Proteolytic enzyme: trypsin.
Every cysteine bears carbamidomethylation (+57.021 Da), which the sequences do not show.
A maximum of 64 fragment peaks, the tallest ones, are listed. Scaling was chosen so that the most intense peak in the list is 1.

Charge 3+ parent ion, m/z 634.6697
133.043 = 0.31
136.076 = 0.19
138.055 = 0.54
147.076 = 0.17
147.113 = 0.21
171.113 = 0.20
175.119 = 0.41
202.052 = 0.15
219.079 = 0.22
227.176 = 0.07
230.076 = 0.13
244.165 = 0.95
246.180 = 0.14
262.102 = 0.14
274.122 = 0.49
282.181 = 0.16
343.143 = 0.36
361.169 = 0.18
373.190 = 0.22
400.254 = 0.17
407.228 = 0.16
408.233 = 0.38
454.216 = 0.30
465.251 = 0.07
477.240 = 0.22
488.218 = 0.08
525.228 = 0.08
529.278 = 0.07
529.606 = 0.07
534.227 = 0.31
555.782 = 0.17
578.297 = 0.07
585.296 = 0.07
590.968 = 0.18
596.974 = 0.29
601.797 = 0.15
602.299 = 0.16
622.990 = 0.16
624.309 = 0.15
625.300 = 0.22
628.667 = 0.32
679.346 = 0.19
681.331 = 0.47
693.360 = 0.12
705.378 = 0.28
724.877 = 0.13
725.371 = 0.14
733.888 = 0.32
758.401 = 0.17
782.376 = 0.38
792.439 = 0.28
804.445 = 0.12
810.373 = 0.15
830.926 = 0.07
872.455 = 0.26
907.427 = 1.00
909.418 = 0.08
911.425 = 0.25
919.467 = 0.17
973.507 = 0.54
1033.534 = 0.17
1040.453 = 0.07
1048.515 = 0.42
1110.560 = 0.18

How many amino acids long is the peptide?
18 residues in total.

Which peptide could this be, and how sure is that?
1. LGAGHTAAIHTNNQELVR | 99%

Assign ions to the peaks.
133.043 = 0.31 ?
136.076 = 0.19 ?
138.055 = 0.54 ?
147.076 = 0.17 ?
147.113 = 0.21 ?
171.113 = 0.20 b2
175.119 = 0.41 y1
202.052 = 0.15 ?
219.079 = 0.22 ?
227.176 = 0.07 ?
230.076 = 0.13 ?
244.165 = 0.95 ?
246.180 = 0.14 ?
262.102 = 0.14 ?
274.122 = 0.49 ?
282.181 = 0.16 ?
343.143 = 0.36 ?
361.169 = 0.18 ?
373.190 = 0.22 ?
400.254 = 0.17 ?
407.228 = 0.16 ?
408.233 = 0.38 ?
454.216 = 0.30 ?
465.251 = 0.07 b10 2+
477.240 = 0.22 ?
488.218 = 0.08 ?
525.228 = 0.08 ?
529.278 = 0.07 ?
529.606 = 0.07 ?
534.227 = 0.31 ?
555.782 = 0.17 y9 2+
578.297 = 0.07 ?
585.296 = 0.07 ?
590.968 = 0.18 ?
596.974 = 0.29 y17 3+
601.797 = 0.15 ?
602.299 = 0.16 ?
622.990 = 0.16 ?
624.309 = 0.15 ?
625.300 = 0.22 ?
628.667 = 0.32 precursor-H2O 3+
679.346 = 0.19 b8
681.331 = 0.47 ?
693.360 = 0.12 ?
705.378 = 0.28 ?
724.877 = 0.13 y13-H2O 2+
725.371 = 0.14 y13-NH3 2+
733.888 = 0.32 y13 2+
758.401 = 0.17 ?
782.376 = 0.38 ?
792.439 = 0.28 b9
804.445 = 0.12 ?
810.373 = 0.15 ?
830.926 = 0.07 y15 2+
872.455 = 0.26 y7
907.427 = 1.00 ?
909.418 = 0.08 ?
911.425 = 0.25 ?
919.467 = 0.17 ?
973.507 = 0.54 y8
1033.534 = 0.17 ?
1040.453 = 0.07 ?
1048.515 = 0.42 ?
1110.560 = 0.18 y9
Apparently also in the isolation window: ISCPEGTNAYR/2 at m/z 634.29, with 624.309 -> y5 | 681.331 -> y6 | 810.373 -> y7 | 907.427 -> y8